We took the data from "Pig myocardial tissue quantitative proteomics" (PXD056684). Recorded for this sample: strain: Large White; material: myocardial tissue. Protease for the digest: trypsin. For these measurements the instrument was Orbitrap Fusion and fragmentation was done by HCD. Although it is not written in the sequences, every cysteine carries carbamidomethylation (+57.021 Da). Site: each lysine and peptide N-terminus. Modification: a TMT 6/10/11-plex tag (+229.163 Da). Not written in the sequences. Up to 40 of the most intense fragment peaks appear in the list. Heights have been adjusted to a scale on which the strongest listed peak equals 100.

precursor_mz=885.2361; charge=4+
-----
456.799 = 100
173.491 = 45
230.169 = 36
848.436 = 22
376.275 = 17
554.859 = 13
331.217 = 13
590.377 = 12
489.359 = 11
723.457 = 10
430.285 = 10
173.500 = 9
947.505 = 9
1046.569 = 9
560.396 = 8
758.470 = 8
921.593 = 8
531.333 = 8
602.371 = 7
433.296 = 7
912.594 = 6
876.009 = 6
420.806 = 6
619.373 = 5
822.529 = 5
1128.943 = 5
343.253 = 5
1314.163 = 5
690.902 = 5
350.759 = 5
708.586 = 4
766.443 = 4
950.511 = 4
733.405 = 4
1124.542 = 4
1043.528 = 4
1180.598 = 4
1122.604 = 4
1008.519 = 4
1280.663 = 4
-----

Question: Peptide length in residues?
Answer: 22 residues long.

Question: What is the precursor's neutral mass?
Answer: 3536.915 Da [(m/z − 1.00728) × 4].

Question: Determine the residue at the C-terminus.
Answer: That is lysine (K).

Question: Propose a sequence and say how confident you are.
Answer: LKPDPVALCADFQEDEQKFWGK, almost certain

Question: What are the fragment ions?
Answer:
376.275  y(1)
433.296  y(2)
619.373  y(3)
766.443  y(4)
690.902  y(7)++
1043.528  y(13)++
343.253  b(1)
350.759  b(2)++
912.594  b(4)
456.799  b(4)++
554.859  b(6)++
590.377  b(7)++
230.169  whole tag

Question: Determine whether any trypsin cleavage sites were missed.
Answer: 1: after K18.

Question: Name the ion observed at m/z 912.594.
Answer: m/z 912.594 is identified as b(4), representing the first 4 residues (LKPD), charge 1+.

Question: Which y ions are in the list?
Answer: y1, y2, y3, y4, y7 and y13.